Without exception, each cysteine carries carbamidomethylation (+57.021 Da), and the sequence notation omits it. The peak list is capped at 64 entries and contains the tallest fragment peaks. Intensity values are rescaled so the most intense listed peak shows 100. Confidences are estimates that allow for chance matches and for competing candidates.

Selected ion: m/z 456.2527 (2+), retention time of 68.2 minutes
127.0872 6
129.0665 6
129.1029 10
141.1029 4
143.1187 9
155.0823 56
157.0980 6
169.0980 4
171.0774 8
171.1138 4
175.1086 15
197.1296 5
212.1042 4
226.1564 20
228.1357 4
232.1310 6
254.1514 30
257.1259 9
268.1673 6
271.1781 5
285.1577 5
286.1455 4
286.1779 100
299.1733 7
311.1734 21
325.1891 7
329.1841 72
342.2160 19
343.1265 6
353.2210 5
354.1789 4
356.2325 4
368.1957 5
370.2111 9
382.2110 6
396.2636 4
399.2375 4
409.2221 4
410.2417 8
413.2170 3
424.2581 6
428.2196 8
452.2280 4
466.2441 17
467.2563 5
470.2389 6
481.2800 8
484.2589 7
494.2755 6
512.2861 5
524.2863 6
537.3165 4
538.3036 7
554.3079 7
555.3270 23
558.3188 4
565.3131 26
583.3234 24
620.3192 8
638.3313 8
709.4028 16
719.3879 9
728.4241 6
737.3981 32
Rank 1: AGAGLGGVPGVG
Certainty: 0.99
Modified residues: none
Calculated mass: 910.4872 Da
Precursor error: +4.0 ppm
Cleavages seen: 7 of 11
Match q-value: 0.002
Organism: Homo sapiens
Peptide ends: one end was not made by the enzyme
Peak assignments: b2 129.0665 | y2-H2O 157.0980 | y2 175.1086 | int. GLG 228.1357 | y3 232.1310 | int. GVP 254.1514 | b4 257.1259 | int. GLGG 285.1577 | int. GAGL 299.1733 | y4-H2O 311.1734 | y4 329.1841 | a5 342.2160 | int. VPGV 353.2210 | b5 370.2111 | b6-H2O 409.2221 | b7-H2O 466.2441 | b7 484.2589 | a8 555.3270 | b8-H2O 565.3131 | b8 583.3234 | a10 709.4028 | b10-H2O 719.3879 | b10 737.3981

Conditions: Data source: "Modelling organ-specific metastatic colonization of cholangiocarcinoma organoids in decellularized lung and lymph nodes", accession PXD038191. The sample was obtained from Homo sapiens. Sample details: material: decellularized lung tissue. Digested with trypsin. MS2 spectra: HCD, acquired on Orbitrap Fusion Lumos.